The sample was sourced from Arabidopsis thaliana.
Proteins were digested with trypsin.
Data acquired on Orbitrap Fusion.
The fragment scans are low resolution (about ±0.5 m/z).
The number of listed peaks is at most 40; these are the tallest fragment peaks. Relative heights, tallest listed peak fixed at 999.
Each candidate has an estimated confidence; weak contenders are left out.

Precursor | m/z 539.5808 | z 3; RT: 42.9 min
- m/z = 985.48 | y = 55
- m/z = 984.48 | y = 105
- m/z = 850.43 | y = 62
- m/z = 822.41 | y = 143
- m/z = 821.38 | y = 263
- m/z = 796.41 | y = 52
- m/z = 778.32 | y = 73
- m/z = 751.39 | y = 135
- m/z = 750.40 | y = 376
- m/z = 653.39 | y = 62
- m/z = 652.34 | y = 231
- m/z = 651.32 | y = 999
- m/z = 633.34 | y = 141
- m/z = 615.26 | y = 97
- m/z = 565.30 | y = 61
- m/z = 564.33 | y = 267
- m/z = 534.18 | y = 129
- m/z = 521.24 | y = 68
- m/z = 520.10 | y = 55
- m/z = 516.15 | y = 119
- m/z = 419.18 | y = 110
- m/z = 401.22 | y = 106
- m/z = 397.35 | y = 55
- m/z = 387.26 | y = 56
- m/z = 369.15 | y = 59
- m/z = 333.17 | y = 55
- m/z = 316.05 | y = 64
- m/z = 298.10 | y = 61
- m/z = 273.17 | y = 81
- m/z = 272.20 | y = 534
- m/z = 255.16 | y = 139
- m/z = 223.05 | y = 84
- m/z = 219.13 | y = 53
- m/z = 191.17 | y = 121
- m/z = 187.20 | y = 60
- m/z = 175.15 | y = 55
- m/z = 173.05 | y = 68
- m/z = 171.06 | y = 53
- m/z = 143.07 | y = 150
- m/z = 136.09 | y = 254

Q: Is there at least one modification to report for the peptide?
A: Modifications to report: none.

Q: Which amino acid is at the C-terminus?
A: Arginine, R.

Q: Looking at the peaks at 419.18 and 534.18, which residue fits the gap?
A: Difference 115.00, in line with aspartate (D) (residue mass 115.03).

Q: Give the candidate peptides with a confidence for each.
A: SMEADVYAVSYEPR (99%)

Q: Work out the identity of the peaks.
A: y1 175.15, y2 272.20, y3 401.22, y4 564.33, y5 651.32, y6 750.40, y7 821.38, y8 984.48, b2 219.13, b4 419.18, b5 534.18, b7 796.41, y2-NH3 255.16, b5-H2O 516.15, b6-H2O 615.26, b7-H2O 778.32, a2 191.17, b6 or y5-H2O 633.34, imm Y 136.09, y4 M+1 565.30, y5 M+1 652.34, y6 M+1 751.39, y7 M+1 822.41, y8 M+1 985.48

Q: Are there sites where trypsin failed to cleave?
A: None present.